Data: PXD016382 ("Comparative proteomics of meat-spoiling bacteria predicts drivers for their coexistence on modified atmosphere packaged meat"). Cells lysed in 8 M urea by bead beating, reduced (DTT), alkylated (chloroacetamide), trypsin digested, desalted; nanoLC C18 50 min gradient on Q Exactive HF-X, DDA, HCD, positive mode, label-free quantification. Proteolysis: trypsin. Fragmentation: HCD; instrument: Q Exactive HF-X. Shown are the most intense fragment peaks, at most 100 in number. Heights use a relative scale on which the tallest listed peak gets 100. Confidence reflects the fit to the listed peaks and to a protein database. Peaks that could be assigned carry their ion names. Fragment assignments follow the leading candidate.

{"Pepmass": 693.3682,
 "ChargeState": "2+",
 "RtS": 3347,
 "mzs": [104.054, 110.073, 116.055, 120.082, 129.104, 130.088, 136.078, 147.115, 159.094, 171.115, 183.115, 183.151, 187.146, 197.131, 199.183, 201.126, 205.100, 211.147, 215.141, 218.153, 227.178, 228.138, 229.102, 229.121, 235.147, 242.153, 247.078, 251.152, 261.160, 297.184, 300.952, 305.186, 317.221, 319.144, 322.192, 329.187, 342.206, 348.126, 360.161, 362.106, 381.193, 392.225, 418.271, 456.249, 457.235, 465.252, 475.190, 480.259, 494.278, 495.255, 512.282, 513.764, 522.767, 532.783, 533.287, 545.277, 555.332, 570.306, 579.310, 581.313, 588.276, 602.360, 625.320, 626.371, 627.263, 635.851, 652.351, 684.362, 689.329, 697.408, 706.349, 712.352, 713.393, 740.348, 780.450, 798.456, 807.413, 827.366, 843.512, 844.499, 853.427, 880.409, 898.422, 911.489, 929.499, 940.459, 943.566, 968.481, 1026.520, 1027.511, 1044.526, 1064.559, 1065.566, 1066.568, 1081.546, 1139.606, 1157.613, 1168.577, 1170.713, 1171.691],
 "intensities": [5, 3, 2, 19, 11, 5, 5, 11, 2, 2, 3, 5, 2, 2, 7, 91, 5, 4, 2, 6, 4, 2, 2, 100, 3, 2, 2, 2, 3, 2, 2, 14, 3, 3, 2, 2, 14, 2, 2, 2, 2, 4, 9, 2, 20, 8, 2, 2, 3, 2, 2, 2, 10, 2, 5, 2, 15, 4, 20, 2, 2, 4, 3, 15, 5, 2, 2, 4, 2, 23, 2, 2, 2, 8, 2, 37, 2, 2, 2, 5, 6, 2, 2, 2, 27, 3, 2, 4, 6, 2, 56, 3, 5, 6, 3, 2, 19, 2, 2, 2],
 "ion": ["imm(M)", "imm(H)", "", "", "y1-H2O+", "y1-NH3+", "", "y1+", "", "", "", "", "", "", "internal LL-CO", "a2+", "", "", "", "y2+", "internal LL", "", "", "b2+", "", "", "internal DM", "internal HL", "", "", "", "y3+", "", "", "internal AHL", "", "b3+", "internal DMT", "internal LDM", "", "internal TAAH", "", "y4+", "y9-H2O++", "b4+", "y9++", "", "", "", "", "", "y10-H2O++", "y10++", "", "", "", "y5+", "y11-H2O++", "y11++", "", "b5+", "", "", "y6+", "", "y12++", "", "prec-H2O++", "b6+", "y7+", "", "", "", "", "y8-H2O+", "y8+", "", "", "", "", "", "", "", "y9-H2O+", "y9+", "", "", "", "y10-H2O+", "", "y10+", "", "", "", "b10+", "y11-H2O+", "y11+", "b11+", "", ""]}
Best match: DLLDMTAAHLSAK
Confidence in the match: confident
Modifications: none
Chemical formula: C59H100N16O20S
Explained intensity: 76%
Backbone bonds with an ion: 12 of 12
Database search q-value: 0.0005